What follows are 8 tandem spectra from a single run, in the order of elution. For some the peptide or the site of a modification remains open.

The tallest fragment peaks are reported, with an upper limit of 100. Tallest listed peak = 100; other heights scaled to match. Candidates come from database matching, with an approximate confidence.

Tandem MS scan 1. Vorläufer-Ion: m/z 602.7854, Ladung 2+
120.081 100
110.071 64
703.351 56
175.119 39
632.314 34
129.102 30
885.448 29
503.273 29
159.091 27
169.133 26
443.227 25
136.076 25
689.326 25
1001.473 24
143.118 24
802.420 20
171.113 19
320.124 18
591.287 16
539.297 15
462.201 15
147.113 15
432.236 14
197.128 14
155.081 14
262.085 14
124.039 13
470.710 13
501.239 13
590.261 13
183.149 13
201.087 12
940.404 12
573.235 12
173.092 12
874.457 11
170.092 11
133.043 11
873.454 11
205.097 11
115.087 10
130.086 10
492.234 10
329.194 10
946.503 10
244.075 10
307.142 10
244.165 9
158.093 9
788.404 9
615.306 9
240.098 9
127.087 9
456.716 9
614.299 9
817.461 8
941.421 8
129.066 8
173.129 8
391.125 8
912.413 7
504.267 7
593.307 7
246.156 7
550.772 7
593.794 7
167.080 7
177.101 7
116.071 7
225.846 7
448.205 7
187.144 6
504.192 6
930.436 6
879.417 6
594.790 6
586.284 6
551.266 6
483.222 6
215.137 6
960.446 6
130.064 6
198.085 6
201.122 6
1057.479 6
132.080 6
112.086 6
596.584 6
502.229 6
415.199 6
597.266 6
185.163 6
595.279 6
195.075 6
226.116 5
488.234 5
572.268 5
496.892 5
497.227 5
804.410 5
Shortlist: {"FGDPVVQSD[Dehydrated]MK": "tentative", "FGDPVVQS[Dehydrated]DMK": "tentative"}
These differ only in where the modification sits.
What each peak is for the first candidate:
147.11 y1
462.20 y4
590.26 y5
689.33 y6
788.40 y7
885.45 y8
443.23 y8^2+
205.10 b2
320.12 b3
615.31 b6
129.10 y1-18
130.09 y1-17
573.24 y5-17
492.23 y9-17^2+
177.10 a2
120.08 immonium F

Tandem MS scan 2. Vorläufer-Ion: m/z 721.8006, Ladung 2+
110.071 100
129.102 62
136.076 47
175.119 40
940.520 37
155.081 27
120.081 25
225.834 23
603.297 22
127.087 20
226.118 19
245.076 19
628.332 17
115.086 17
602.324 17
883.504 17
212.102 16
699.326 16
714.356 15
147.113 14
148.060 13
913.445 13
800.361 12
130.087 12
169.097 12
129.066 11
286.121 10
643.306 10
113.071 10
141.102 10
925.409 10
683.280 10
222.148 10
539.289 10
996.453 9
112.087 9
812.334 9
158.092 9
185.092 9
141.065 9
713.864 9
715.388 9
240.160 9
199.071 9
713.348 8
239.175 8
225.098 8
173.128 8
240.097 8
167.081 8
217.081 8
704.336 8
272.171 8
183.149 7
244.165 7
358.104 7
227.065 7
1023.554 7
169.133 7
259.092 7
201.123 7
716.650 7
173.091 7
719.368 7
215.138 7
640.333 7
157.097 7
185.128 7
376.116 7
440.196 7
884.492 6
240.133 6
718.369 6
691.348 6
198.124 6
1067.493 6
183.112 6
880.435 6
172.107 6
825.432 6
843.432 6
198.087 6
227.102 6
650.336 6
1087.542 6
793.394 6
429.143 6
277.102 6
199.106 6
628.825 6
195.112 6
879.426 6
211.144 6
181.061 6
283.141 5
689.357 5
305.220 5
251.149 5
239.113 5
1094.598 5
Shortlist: {"EDMAALEKDYEE": "good"}
Chemical formula: C60H91N13O26S | Theoretical neutral mass: 1441.5919 Da | Explained intensity: 15%
What each peak is:
148.06 y1
277.10 y2
683.28 y5
812.33 y6
925.41 y7
996.45 y8
1067.49 y9
245.08 b2
376.12 b3
259.09 y2-18
227.07 b2-18
358.10 b3-18
429.14 b4-18
217.08 a2
136.08 immonium Y

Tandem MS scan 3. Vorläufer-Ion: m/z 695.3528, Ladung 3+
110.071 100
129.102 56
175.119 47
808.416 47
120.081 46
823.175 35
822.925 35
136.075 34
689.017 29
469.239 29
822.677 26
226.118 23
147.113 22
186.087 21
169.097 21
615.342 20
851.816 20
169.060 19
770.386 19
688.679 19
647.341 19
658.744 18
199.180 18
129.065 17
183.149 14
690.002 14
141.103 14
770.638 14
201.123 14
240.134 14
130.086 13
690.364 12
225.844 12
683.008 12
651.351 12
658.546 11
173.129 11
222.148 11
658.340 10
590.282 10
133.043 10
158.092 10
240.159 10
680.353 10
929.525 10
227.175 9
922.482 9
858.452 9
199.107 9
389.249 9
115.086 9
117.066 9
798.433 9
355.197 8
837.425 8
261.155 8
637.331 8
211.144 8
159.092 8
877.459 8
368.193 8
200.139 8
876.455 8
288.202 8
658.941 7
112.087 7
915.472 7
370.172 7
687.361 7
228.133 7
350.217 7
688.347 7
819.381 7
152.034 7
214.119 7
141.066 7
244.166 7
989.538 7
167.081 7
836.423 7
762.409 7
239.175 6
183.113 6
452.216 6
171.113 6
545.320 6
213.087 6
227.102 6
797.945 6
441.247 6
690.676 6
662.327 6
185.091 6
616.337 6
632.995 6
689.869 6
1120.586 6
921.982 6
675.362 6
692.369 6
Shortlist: {"[Carbamidomethyl]-SPQVPAAQQMLNFPEKNK": "fair"}
What each peak is:
147.11 y1
261.16 y2
389.25 y3
615.34 y5
762.41 y6
876.46 y7
989.54 y8
1120.59 y9
808.42 y14^2+
921.98 y16^2+
647.34 y17^3+
370.17 b3
469.24 b4
637.33 b6
836.42 b8
129.10 y1-18
130.09 y1-17
858.45 y7-18
452.22 b4-17
690.36 b7-18
117.07 a1
214.12 a2
441.25 a4
240.13 int PAA
355.20 int PEK
368.19 int PAAQ
120.08 immonium F
877.46 y7 isotope
922.48 y16^2+ isotope

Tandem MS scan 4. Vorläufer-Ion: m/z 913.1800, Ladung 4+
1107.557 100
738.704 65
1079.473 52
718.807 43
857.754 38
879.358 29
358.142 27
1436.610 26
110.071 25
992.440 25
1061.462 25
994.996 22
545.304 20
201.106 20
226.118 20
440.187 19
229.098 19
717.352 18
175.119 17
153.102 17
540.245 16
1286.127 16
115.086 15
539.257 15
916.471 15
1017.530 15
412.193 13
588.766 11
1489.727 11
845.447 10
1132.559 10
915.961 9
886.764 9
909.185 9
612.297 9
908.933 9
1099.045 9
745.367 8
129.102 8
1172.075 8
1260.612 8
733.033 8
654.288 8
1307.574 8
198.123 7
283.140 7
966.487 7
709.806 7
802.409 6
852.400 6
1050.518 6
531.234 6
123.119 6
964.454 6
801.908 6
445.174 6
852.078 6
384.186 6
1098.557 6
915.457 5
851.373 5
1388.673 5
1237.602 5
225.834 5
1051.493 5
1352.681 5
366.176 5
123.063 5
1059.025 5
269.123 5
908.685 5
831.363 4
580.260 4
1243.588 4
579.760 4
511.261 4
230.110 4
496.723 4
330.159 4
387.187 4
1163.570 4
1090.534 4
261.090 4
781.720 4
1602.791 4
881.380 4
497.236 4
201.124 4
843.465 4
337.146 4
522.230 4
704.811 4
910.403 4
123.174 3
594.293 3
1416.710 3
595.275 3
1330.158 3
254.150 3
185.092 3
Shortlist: {"TSNHVGN[Ammonia-loss]GEISPMEPQGTLDITQQDTAKGDQLER": "fair"}
What each peak is:
175.12 y1
545.30 y4
717.35 y6
845.45 y7
1017.53 y9
1132.56 y10
1260.61 y11
1388.67 y12
1489.73 y13
745.37 y13^2+
1602.79 y14
801.91 y14^2+
915.96 y16^2+
966.49 y17^2+
995.00 y18^2+
1059.03 y19^2+
1107.56 y20^2+
738.70 y20^3+
1172.08 y21^2+
781.72 y21^3+
1237.60 y22^2+
1286.13 y23^2+
857.75 y23^3+
886.76 y24^3+
440.19 b4
539.26 b5
879.36 b9
992.44 b10
496.72 b10^2+
1079.47 b11
540.25 b11^2+
588.77 b12^2+
1307.57 b13
654.29 b13^2+
1436.61 b14
718.81 b14^2+
831.36 b16^2+
910.40 b18^2+
1243.59 y11-17
1050.52 y19-17^2+
1098.56 y20-18^2+
1099.05 y20-17^2+
1163.57 y21-17^2+
522.23 b5-17
1061.46 b11-18
531.23 b11-18^2+
579.76 b12-18^2+
580.26 b12-17^2+
709.81 b14-18^2+
851.37 b17-17^2+
412.19 a4
511.26 a5
964.45 a10
908.69 precursor-18^4+
908.93 precursor-17^4+
185.09 int SP
198.12 int PQ-28
201.11 int PM-28
201.12 int IS
226.12 int PQ
229.10 int PM
261.09 int ME
283.14 int PQG
358.14 int PME
384.19 int PQGT
387.19 int GEIS
445.17 int SPME
612.30 int PQGTLD
110.07 immonium H
802.41 y14^2+ isotope
909.19 precursor-17^4+ isotope

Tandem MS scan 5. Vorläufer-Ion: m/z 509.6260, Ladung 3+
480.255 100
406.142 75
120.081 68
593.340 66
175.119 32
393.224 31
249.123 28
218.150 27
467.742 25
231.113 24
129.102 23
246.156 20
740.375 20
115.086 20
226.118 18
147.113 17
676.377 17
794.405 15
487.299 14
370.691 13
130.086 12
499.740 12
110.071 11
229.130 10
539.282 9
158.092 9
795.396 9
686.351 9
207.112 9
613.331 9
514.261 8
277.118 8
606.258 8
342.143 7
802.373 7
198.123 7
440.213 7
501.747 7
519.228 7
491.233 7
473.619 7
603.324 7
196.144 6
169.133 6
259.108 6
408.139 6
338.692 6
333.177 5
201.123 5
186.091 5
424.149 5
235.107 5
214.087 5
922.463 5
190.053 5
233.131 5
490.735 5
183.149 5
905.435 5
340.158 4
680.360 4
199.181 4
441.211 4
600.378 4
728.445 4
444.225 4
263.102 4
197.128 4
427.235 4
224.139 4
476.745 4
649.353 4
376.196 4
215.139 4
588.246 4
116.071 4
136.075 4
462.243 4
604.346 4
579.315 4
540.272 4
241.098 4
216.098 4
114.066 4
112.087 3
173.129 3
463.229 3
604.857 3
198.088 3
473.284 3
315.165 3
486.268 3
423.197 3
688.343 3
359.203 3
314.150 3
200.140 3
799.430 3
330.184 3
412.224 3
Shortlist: no reliable match

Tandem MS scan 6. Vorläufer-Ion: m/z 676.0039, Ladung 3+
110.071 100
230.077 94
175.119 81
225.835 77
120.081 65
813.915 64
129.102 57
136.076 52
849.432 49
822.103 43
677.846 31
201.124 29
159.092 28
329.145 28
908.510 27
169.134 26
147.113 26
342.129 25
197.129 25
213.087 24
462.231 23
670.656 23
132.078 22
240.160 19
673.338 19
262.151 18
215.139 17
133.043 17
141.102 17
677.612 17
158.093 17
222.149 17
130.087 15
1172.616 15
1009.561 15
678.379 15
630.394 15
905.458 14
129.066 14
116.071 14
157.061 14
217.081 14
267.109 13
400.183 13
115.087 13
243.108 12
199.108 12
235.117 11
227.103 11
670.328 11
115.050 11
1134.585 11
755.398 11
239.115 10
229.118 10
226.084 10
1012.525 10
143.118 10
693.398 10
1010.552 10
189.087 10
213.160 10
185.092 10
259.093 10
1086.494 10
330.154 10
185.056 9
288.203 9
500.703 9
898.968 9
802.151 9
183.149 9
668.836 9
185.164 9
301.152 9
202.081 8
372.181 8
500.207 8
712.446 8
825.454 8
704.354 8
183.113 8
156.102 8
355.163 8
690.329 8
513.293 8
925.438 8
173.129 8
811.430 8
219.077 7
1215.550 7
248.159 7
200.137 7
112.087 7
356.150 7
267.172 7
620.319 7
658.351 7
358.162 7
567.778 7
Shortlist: {"NN[Deamidated]VAPDELYTPHSWLLR": "fair", "N[Deamidated]NVAPDELYTPHSWLLR": "speculative"}
These differ only in where the modification sits.
What each peak is for the first candidate:
175.12 y1
288.20 y2
908.51 y7
1009.56 y8
1172.62 y9
813.92 y13^2+
849.43 y14^2+
898.97 y15^2+
230.08 b2
329.15 b3
400.18 b4
1215.55 b11
158.09 y1-17
202.08 a2
301.15 a3
670.33 precursor-17^3+
342.13 int PDE
358.16 int DEL
110.07 immonium H
112.09 immonium R-17
136.08 immonium Y
159.09 immonium W

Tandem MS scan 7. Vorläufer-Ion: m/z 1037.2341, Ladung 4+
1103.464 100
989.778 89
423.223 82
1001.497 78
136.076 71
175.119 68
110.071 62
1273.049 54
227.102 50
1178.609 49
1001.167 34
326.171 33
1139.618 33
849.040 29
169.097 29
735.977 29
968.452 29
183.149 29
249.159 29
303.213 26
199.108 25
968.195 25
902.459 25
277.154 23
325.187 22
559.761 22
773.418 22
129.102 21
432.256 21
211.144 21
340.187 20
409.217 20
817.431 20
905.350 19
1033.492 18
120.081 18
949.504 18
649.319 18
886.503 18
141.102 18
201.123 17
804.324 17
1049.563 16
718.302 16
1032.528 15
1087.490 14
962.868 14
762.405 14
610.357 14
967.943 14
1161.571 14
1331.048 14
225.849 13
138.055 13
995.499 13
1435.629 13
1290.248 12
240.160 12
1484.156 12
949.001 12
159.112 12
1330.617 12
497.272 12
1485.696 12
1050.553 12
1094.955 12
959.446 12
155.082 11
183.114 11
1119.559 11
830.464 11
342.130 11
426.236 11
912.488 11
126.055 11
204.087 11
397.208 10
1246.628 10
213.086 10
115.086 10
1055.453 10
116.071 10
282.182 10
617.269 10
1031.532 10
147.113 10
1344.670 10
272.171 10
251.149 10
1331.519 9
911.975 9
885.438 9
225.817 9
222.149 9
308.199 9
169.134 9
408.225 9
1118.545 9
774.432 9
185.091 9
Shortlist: {"YLPLNTALYEPPLDPELPALDSDGDSDDGEDGRGDEKR as its M+1 isotope": "good"}
Chemical formula: C177H270N46O69 | Theoretical neutral mass: 4143.9033 Da | Explained intensity: 64%
What each peak is:
175.12 y1
303.21 y2
432.26 y3
817.43 y7
409.22 y7^2+
559.76 y10^2+
617.27 y11^2+
718.30 y13^2+
804.32 y15^2+
905.35 y17^2+
962.87 y18^2+
1103.46 y21^2+
735.98 y21^3+
1273.05 y24^2+
849.04 y24^3+
1484.16 y28^2+
989.78 y28^3+
1290.25 y36^3+
967.94 y36^4+
277.15 b2
773.42 b7
886.50 b8
1049.56 b9
1178.61 b10
1094.96 y21-17^2+
1032.53 b9-17
1161.57 b10-17
249.16 a2
141.10 int PA-28
169.10 int PA
183.15 int LP-28
185.09 int DP-28
199.11 int EP-28
211.14 int LP
213.09 int DP
227.10 int EP
282.18 int LPA
308.20 int PPL
325.19 int PLN
326.17 int PLD
340.19 int PEL
342.13 int DPE
397.21 int PALD
423.22 int PPLD
426.24 int PLNT
497.27 int PLNTA
610.36 int PLNTAL
649.32 int PPLDPE
136.08 immonium Y
968.20 y36^4+ isotope
968.45 y36^4+ 2nd isotope

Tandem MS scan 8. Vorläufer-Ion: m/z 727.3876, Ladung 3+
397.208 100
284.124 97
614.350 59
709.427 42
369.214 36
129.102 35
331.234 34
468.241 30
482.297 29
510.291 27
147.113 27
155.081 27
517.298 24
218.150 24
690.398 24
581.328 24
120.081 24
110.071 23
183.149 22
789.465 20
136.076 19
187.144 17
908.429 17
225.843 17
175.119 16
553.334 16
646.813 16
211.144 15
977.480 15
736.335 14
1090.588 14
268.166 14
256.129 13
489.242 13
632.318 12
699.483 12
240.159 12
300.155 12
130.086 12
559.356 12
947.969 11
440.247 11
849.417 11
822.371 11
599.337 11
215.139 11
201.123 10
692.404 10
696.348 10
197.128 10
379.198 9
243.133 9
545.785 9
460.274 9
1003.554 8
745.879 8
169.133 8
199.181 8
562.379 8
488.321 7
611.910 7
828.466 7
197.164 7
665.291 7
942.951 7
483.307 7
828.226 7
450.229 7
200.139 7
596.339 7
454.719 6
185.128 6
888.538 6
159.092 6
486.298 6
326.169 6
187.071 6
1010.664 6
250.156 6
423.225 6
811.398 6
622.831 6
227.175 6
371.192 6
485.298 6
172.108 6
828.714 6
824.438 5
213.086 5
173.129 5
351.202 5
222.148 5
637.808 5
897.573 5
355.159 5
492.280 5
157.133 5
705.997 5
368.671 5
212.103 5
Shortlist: {"VQH[Carbamidomethyl]QDALQISDVVMASLLR": "tentative", "VQHQD[Carbamidomethyl]ALQISDVVMASLLR": "speculative", "[Carbamidomethyl]-VQHQDALQISDVVMASLLR": "speculative"}
These differ only in where the modification sits.
What each peak is for the first candidate:
175.12 y1
488.32 y4
559.36 y5
690.40 y6
789.47 y7
888.54 y8
1003.55 y9
1090.59 y10
665.29 b5
736.34 b6
368.67 b6^2+
849.42 b7
977.48 b8
489.24 b8^2+
545.79 b9^2+
646.81 b11^2+
696.35 b12^2+
745.88 b13^2+
811.40 b14^2+
637.81 b11-18^2+
200.14 a2
110.07 immonium H

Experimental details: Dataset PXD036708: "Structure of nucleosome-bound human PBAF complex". The sample was taken from Homo sapiens. Recorded for this sample: strain: Expi293F; material: purified recombinant PBAF complex bound to acetylated nucleosome; treatment: DSS cross-linking with ADP-BeF3. Digestion: trypsin. Spectra were recorded on Q Exactive using HCD fragmentation.